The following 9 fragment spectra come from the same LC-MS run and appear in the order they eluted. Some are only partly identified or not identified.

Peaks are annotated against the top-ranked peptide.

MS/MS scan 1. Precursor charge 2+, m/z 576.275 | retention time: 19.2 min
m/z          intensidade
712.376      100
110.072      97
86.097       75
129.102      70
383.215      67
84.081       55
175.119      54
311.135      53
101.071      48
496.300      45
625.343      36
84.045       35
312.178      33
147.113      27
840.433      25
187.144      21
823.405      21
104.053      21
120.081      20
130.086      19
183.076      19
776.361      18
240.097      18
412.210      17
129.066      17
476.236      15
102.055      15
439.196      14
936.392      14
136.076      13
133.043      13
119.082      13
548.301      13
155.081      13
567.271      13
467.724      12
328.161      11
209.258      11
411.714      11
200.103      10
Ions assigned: 175.119 [y1]; 312.178 [y2]; 383.215 [y3]; 496.300 [y4]; 625.343 [y5]; 712.376 [y6]; 823.405 [y7]; 412.210 [y7²⁺]; 476.236 [y8²⁺]; 467.724 [y8-NH3²⁺]; 183.076 [b2-H2O]; 311.135 [b3-H2O]; 102.055 [a1]; 567.271 [precursor-H2O²⁺]; 200.103 [int. AQ]; 240.097 [int. QQ(-nh3)]; 84.045 [Imm-E-H2O]; 86.097 [Imm-L/I]; 101.071 [Imm-Q]; 110.072 [Imm-H]
Plausible peptides:
- EAQQ(-nh3)SEIAHR: toss-up
- EAQ(-nh3)QSEIAHR: long shot
The doubt is over which residue is modified.

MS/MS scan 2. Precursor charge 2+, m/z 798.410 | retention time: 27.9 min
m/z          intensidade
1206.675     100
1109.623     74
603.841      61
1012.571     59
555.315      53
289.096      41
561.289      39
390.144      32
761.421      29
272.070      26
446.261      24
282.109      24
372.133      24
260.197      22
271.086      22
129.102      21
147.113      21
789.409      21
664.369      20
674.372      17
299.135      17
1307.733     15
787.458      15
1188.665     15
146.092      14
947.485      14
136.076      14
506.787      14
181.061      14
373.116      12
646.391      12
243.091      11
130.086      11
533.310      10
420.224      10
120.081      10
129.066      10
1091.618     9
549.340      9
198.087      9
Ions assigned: 147.113 [y1]; 260.197 [y2]; 446.261 [y4]; 561.289 [y5]; 674.372 [y6]; 787.458 [y7]; 1012.571 [y9]; 506.787 [y9²⁺]; 1109.623 [y10]; 555.315 [y10²⁺]; 1206.675 [y11]; 603.841 [y11²⁺]; 1307.733 [y12]; 289.096 [b2]; 390.144 [b3]; 129.102 [y1-H2O]; 130.086 [y1-NH3]; 1091.618 [y10-H2O]; 1188.665 [y11-H2O]; 271.086 [b2-H2O]; 272.070 [b2-NH3]; 372.133 [b3-H2O]; 373.116 [b3-NH3]; 789.409 [precursor-H2O²⁺]; 420.224 [int. PPPQ]; 533.310 [int. PPPQL]; 549.340 [int. PPQLL]; 646.391 [int. PPPQLL]; 664.369 [int. PPQLLN(deam)]
Plausible peptides:
- QC(cam)TPPPQLLN(deam)GEIK: near certain
Order not shown by the fragments: Q1-C2, P6-Q7, G11-E12

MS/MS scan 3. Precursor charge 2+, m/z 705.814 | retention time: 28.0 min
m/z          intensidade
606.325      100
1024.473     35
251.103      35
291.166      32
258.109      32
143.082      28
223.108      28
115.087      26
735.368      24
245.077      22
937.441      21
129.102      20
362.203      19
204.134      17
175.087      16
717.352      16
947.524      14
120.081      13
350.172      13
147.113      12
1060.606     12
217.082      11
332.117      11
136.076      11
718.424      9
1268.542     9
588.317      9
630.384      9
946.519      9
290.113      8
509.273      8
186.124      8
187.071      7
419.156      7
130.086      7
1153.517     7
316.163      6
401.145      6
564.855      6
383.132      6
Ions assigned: 147.113 [y1]; 204.134 [y2]; 291.166 [y3]; 362.203 [y4]; 509.273 [y5]; 606.325 [y6]; 735.368 [y7]; 937.441 [y8]; 1024.473 [y9]; 1153.517 [y10]; 1268.542 [y11]; 143.082 [b2]; 258.109 [b3]; 129.102 [y1-H2O]; 130.086 [y1-NH3]; 186.124 [y2-H2O]; 588.317 [y6-H2O]; 717.352 [y7-H2O]; 115.087 [a2]; 187.071 [int. AD]; 217.082 [int. ES]; 245.077 [int. DE]; 290.113 [int. SW(ox)]; 316.163 [int. PFA]; 401.145 [int. ESW(ox)-H2O]; 419.156 [int. ESW(ox)]; 120.081 [Imm-F]
Plausible peptides:
- AADESW(ox)EPFASGK: very likely
Order not shown by the fragments: none

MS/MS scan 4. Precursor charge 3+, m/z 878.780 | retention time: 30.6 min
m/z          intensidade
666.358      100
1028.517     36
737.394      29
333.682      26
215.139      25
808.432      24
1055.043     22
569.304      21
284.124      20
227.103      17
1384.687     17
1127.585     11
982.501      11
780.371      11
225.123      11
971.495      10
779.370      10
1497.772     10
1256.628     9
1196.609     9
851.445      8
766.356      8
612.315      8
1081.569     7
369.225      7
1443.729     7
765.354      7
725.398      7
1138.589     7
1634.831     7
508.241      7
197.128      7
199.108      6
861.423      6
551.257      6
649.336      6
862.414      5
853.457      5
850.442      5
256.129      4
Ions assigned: 369.225 [y3]; 569.304 [y5]; 666.358 [y6]; 333.682 [y6²⁺]; 737.394 [y7]; 808.432 [y8]; 971.495 [y9]; 1028.517 [y10]; 1127.585 [y11]; 1256.628 [y12]; 1384.687 [y13]; 1497.772 [y14]; 1634.831 [y15]; 1055.043 [y19²⁺]; 1196.609 [y22²⁺]; 649.336 [y6-NH3]; 225.123 [b2-H2O]; 508.241 [b5-H2O]; 215.139 [a2]; 199.108 [int. PE-CO]; 227.103 [int. PE]; 284.124 [int. GPE]; 612.315 [int. PLTYH]; 725.398 [int. PLTYHI]
Plausible peptides:
- ELGPEPLTYHIQEVGYAAPP(ox)SPPR: likely

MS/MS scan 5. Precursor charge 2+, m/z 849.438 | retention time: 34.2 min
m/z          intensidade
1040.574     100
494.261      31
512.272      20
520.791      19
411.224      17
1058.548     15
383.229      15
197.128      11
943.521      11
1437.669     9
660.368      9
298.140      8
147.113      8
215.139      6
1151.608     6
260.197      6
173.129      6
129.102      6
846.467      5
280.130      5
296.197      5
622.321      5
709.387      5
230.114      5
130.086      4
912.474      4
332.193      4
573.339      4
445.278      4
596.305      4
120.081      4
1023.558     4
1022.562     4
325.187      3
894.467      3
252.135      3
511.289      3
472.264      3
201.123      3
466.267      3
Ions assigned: 147.113 [y1]; 260.197 [y2]; 1437.669 [b13]; 129.102 [y1-H2O]; 130.086 [y1-NH3]; 120.081 [Imm-F]
Plausible peptides:
- GRDAMLTTTFLDDIK with an M+1 precursor: toss-up
- VPVGDQPPDIEYQIK: long shot
The fragments do not clearly separate these candidates.

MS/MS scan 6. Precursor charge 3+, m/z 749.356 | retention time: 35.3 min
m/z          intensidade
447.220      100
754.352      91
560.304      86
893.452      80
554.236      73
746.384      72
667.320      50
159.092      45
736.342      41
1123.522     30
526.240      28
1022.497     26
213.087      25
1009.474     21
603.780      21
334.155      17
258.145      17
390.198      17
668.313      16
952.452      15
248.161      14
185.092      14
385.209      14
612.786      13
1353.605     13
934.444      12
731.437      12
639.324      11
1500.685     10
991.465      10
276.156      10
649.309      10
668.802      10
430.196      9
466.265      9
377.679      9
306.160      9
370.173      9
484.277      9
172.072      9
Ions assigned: 276.156 [y2]; 390.198 [y3]; 447.220 [y4]; 560.304 [y5]; 746.384 [y6]; 893.452 [y7]; 1022.497 [y8]; 213.087 [b2]; 554.236 [b5]; 667.320 [b6]; 754.352 [b7]; 377.679 [b7²⁺]; 952.452 [b9]; 1009.474 [b10]; 1123.522 [b11]; 612.786 [b12²⁺]; 1353.605 [b13]; 1500.685 [b14]; 258.145 [y2-H2O]; 430.196 [y4-NH3]; 649.309 [b6-H2O]; 736.342 [b7-H2O]; 934.444 [b9-H2O]; 991.465 [b10-H2O]; 603.780 [b12-H2O²⁺]; 185.092 [a2]; 526.240 [a5]; 639.324 [a6]; 172.072 [int. GN]; 306.160 [int. FW-CO]; 334.155 [int. FW]; 370.173 [int. PTGN]; 159.092 [Imm-W]
Plausible peptides:
- (+26)-EGFGHLSPTGNTEFWLGNEK: very likely
Order not shown by the fragments: E1-G2, F3-H5, P8-T9, E19-K20

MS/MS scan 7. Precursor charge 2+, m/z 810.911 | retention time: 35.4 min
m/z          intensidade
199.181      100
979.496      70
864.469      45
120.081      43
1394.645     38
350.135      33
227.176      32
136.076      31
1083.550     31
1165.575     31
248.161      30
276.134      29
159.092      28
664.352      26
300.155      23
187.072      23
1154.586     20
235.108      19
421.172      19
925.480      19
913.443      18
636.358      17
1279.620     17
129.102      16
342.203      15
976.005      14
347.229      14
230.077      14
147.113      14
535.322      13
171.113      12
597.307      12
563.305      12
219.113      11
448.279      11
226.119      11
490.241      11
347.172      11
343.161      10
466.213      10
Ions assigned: 147.113 [y1]; 248.161 [y2]; 347.229 [y3]; 448.279 [y4]; 563.305 [y5]; 664.352 [y6]; 864.469 [y8]; 979.496 [y9]; 1165.575 [y10]; 1279.620 [y11]; 1394.645 [y12]; 227.176 [b2]; 342.203 [b3]; 129.102 [y1-H2O]; 199.181 [a2]; 230.077 [int. DN]; 343.161 [int. LDN]; 159.092 [Imm-W]
Plausible peptides:
- LLDNWDSLTS(fo)TVTK: very likely
Order not shown by the fragments: S7-L8

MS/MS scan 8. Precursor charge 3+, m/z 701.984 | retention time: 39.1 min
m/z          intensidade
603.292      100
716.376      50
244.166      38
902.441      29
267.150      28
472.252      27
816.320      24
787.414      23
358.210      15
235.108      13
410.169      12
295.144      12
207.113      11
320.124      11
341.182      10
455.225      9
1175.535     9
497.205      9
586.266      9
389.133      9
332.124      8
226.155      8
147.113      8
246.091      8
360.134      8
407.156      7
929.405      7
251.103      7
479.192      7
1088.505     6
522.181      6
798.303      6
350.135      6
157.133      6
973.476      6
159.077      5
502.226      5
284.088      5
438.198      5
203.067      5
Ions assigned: 147.113 [y1]; 244.166 [y2]; 358.210 [y3]; 472.252 [y4]; 603.292 [y5]; 716.376 [y6]; 787.414 [y7]; 902.441 [y8]; 973.476 [y9]; 1088.505 [y10]; 1175.535 [y11]; 295.144 [b2]; 410.169 [b3]; 497.205 [b4]; 816.320 [b7]; 929.405 [b8]; 226.155 [y2-H2O]; 341.182 [y3-NH3]; 455.225 [y4-NH3]; 586.266 [y5-NH3]; 479.192 [b4-H2O]; 798.303 [b7-H2O]; 267.150 [a2]; 203.067 [int. DS]; 207.113 [int. SF-CO]; 235.108 [int. SF]; 246.091 [int. MN]; 320.124 [int. FGD]; 332.124 [int. FDS-H2O]; 350.135 [int. FDS]; 360.134 [int. MNN]; 389.133 [int. SS(fo)AD]; 407.156 [int. DSFG]
Plausible peptides:
- FFDSFGDLSS(fo)ADAIMNNPK: very likely
- FFDSFGDLS(fo)SADAIMNNPK: long shot
The doubt is over which residue is modified.
Order not shown by the fragments: F5-D7

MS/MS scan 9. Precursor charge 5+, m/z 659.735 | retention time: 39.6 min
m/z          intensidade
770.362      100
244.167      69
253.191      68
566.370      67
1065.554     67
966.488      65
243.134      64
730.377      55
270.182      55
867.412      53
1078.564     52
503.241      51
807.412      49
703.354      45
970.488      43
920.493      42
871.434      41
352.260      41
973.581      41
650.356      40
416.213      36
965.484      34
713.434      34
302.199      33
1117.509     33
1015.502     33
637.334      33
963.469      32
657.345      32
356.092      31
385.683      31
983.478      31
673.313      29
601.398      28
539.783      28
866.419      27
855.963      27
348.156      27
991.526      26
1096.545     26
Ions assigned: 673.313 [y5]; 770.362 [y6]; 385.683 [y6²⁺]; 983.478 [y8]; 1096.545 [y9]; 243.134 [b2]; 1078.564 [y9-H2O]; 539.783 [y9-H2O²⁺]
Plausible peptides:
- LETPDFELFKDGVTQELVHLNVPAM(ox)E(me)HR: long shot

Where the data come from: Organism of origin: Ursus arctos arctos. Sample details: material: blood plasma (EDTA); extract: 50K MWCO filter permeate. Proteolysis was carried out with trypsin. MS/MS on Q Exactive HF, fragmentation by HCD.